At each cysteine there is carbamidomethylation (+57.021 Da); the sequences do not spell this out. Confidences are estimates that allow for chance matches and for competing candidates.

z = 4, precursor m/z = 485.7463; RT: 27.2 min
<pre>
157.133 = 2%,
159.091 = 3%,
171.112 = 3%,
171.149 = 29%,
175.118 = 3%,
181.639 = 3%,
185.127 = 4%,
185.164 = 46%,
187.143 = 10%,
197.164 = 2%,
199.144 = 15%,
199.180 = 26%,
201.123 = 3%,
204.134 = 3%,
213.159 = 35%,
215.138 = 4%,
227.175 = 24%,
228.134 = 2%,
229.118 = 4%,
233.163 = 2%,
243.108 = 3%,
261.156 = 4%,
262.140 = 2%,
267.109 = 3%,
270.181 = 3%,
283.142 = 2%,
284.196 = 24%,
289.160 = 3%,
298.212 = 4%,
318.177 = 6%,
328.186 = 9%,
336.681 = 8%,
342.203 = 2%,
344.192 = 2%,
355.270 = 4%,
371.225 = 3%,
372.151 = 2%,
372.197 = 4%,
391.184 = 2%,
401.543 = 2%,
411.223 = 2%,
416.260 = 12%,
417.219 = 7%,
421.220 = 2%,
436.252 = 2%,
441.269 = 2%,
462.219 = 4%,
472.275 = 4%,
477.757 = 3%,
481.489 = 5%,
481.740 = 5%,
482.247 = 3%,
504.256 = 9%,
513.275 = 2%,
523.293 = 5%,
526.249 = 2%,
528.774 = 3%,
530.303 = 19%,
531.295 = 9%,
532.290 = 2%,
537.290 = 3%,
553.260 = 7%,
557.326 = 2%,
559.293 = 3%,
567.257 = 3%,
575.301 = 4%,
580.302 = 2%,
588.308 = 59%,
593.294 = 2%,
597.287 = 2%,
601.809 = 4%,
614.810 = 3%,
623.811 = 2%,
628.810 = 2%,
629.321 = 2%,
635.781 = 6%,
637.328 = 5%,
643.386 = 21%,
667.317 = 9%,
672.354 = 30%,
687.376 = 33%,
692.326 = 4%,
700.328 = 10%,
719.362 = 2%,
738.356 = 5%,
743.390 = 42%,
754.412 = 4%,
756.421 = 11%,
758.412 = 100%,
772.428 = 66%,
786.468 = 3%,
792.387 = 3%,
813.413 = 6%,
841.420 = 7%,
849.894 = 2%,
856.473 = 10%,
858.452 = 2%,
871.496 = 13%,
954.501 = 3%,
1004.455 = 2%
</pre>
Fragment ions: 159.091 is imm W, 204.134 is y2, 318.177 is y3, 401.543 is b10 3+, 481.489 is prec-NH3 4+, 481.740 is prec-NH3 4+ isotope, 504.256 is y4, 528.774 is b9-NH3 2+, 537.290 is b9 2+, 557.326 is b5, 567.257 is y9 2+, 593.294 is b10-NH3 2+, 601.809 is b10 2+, 628.810 is b11-NH3 2+, 635.781 is y10 2+, 637.328 is b11 2+, 667.317 is y5, 692.326 is y11 2+, 738.356 is y6, 792.387 is y13 2+, 849.894 is y14 2+, 1004.455 is y8
Rank 1: KIDSIIHEHEAYWNGK - fairly confident
Modifications: none
Formula: C88H130N24O26
Monoisotopic mass: 1938.9588 Da
Matched intensity: 10%
Cleavages seen: 12 of 15
Protein: Uncharacterized glycosyl hydrolase YBR056W (YBR056W, P38081)
Species: Saccharomyces cerevisiae
Observed mass: 1938.956 Da
Order not fixed by the main ion series: K1-I2, S4-I5, G15-K16

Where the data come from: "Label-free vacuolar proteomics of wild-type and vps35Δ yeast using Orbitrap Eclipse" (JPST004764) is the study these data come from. Sample from Saccharomyces cerevisiae. The sample: strain: BY4741; material: isolated vacuoles; genotype: vps35 deletion; time: stationary phase. Digestion was done with trypsin. Which instrument and fragmentation? Orbitrap Eclipse and HCD.